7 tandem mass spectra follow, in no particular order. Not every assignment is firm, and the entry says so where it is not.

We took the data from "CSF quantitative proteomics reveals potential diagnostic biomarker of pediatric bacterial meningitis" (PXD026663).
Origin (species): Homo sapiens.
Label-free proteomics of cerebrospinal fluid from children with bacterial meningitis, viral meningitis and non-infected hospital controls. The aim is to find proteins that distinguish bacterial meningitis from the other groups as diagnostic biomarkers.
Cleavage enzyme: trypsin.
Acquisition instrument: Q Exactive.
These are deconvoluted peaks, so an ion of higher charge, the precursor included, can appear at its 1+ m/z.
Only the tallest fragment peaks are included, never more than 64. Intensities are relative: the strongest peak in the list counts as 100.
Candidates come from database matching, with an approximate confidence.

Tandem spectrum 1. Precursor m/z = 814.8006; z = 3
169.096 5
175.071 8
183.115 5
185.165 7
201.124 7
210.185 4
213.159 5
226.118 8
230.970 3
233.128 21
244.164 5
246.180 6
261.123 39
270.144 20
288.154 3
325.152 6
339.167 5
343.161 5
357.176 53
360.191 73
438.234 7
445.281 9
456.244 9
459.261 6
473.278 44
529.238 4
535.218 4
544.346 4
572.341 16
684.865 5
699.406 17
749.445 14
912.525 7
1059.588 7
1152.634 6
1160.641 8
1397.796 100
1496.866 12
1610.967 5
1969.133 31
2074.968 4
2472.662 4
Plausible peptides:
1. SSLSVPYVIVPLK[+57.0215]TGLQEVEVK (speculative)
2. SSLSVPYVIVPLKTGLQEVE[+57.0215]VK (speculative)
3. SSLSVPYVIVPLKTGLQE[+57.0215]VEVK (speculative)
The fragments leave the site open.
Observed mass: 2441.380 Da
Assigned peaks for the first candidate:
mz,ion
1397.80,y_12
360.19,internal VPY
357.18,b_4-H2O
473.28,internal PYVI
261.12,internal PY
233.13,internal PY-CO
270.14,b_3-H2O
699.41,y_12(2+)
572.34,internal PYVIV
1496.87,y_13
456.24,b_5-H2O
175.07,b_2
201.12,internal SL
185.17,internal VI-CO
246.18,y_2
459.26,internal VPYV
213.16,internal VI
288.15,b_3

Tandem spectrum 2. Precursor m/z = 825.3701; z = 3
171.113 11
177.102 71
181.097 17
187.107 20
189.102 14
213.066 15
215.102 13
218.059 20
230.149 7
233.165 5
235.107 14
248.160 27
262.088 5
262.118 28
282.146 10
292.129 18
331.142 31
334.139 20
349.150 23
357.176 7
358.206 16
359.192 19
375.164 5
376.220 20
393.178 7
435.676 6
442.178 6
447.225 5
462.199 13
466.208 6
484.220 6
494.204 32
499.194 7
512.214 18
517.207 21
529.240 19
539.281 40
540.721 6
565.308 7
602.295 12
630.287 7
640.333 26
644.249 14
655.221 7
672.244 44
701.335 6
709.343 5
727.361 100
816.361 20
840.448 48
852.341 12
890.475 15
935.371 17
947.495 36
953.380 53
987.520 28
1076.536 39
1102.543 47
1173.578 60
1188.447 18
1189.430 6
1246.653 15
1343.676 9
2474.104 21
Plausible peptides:
1. [+57.0215]-FGSYC[+57.0215]PTTC[+57.0215]GIADFLSTYQTK (fair)
Observed mass: 2473.088 Da
Assigned peaks:
mz,ion
727.36,y_6
177.10,a_1
1173.58,y_10
953.38,b_8-H2O
840.45,y_7
1102.54,y_9
672.24,b_5
539.28,y_4
494.20,b_4-H2O
331.14,b_3-H2O
987.52,y_8
262.12,b_2
248.16,y_2
640.33,y_5
349.15,b_3
517.21,internal PTTC[+57.0215]G
2474.10,precursor
334.14,internal ADF
218.06,internal C[+57.0215]G
376.22,y_3
359.19,y_3-NH3
292.13,internal YQ
1188.45,b_10
512.21,b_4
358.21,y_3-H2O
644.25,a_5
852.34,b_7-H2O
171.11,internal GI
1343.68,y_12
230.15,y_2-H2O
393.18,internal TYQ
357.18,internal GIAD
630.29,internal PTTC[+57.0215]GI
484.22,a_4
709.34,y_6-H2O
375.16,internal TYQ-H2O
447.23,internal IADF

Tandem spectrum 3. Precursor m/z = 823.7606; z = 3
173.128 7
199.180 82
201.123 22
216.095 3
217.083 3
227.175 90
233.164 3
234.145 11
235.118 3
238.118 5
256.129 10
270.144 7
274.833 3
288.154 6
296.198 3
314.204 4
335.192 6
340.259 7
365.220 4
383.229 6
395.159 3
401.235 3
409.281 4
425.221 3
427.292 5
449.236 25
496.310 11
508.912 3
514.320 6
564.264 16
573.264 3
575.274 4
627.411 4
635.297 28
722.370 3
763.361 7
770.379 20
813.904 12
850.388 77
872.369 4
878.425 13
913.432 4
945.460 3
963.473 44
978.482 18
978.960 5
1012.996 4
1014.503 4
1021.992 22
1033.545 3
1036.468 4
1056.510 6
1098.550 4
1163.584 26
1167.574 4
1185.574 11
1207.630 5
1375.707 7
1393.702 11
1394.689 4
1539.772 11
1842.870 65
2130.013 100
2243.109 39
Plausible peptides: not identified
Observed mass: 2468.260 Da

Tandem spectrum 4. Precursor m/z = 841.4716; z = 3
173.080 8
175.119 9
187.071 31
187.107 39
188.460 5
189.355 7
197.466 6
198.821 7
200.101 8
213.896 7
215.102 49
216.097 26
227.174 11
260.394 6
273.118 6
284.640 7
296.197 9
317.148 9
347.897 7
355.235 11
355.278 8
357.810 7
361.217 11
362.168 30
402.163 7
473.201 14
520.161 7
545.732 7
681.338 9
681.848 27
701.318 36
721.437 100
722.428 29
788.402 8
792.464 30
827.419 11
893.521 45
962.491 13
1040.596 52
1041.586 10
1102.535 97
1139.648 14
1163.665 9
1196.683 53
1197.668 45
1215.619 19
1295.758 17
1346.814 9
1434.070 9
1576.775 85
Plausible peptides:
1. ADSQAQLLLSTVVGVFTAPGLH[+57.0215]LK (speculative)
Observed mass: 2521.393 Da
Assigned peaks:
mz,ion
721.44,y_6
1196.68,y_11
1040.60,y_9
893.52,y_8
187.07,b_2
792.46,y_7
1295.76,y_12
473.20,b_5
1139.65,y_10
361.22,y_6(2+)
827.42,b_8
355.24,internal QLL
402.16,b_4

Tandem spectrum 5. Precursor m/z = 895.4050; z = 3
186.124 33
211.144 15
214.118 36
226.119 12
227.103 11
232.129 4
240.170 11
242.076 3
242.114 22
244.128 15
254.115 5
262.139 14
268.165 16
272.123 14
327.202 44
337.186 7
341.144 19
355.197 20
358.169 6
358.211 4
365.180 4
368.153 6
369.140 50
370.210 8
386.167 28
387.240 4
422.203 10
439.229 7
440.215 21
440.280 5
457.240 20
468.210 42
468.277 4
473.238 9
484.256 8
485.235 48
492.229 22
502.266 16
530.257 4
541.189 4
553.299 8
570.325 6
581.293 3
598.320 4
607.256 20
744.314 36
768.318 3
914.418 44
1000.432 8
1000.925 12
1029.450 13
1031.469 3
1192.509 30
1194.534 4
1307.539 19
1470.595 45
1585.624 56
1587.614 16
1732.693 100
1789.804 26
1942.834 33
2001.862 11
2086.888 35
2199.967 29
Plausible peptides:
1. N[+0.9840]GVNVISGPIFDYDYDGLHDTEDK (tentative)
Observed mass: 2683.193 Da
Assigned peaks:
mz,ion
1732.69,y_14
1585.62,y_13
369.14,b_4-NH3
485.24,b_5
1470.60,y_12
914.42,y_8
327.20,internal NVI
468.21,b_5-NH3
744.31,y_6
214.12,internal VN
2086.89,y_18
186.12,internal VN-CO
1942.83,y_16
1192.51,y_10
2199.97,y_19
386.17,b_4
242.11,internal SGP
492.23,y_4
457.24,a_5
607.26,y_5
355.20,internal ISGP
1307.54,y_11
268.17,internal GPI
244.13,a_3
211.14,internal PI
262.14,y_2
272.12,b_3
1029.45,y_9
1000.93,y_17(2+) 13C
473.24,internal PIFD
1000.43,y_17(2+)
370.21,internal GVNV
570.33,a_6
358.17,a_4
368.15,b_4-H2O
254.12,b_3-H2O
541.19,internal FDYD
598.32,b_6
358.21,internal PIF
581.29,b_6-NH3

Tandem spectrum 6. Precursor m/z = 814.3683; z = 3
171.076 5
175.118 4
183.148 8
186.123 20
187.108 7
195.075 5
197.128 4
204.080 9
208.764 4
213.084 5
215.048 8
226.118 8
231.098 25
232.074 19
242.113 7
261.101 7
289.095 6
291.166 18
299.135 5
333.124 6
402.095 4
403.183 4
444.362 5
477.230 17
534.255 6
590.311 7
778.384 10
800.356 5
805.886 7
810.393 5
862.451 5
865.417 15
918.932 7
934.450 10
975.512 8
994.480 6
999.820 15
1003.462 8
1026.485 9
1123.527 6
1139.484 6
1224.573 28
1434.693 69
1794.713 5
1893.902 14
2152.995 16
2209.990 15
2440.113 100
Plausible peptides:
1. AC[+57.0215]TSQGC[+57.0215]GK[+57.0215]PITEESSTLGEGSK (tentative)
2. [+57.0215]-AC[+57.0215]TSQGC[+57.0215]GKPITEESSTLGEGSK (speculative)
The fragments leave the site open.
Observed mass: 2440.083 Da
Assigned peaks for the first candidate:
mz,ion
1434.69,y_14
1224.57,y_12
231.10,internal TE
232.07,b_2
291.17,y_3
477.23,y_5
2209.99,y_21
865.42,y_9
1893.90,y_18
778.38,y_8
204.08,a_2
918.93,y_17(2+)
590.31,y_6
994.48,y_10
333.12,b_3
1123.53,y_11
1139.48,b_22-NH3(2+)
213.08,internal TE-H2O
403.18,y_4-NH3

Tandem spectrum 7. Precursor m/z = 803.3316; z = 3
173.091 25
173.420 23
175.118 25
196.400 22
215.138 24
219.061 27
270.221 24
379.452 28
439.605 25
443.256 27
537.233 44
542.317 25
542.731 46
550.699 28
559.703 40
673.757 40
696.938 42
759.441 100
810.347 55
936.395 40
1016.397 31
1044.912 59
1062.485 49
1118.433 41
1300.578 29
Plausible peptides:
1. ATFGC[+57.0215]HDGYSLDGPEEIEC[+57.0215]TK and a sodium ion in place of a proton (+21.982 Da), position not fixed by the fragments (tentative)
Observed mass: 2406.973 Da
Assigned peaks:
mz,ion
1044.91,y_18(2+)
810.35,y_14(2+)
1062.49,y_9
537.23,y_4
1118.43,y_19(2+)
936.40,b_17(2+)
673.76,b_12(2+)
1016.40,y_17(2+)
173.09,b_2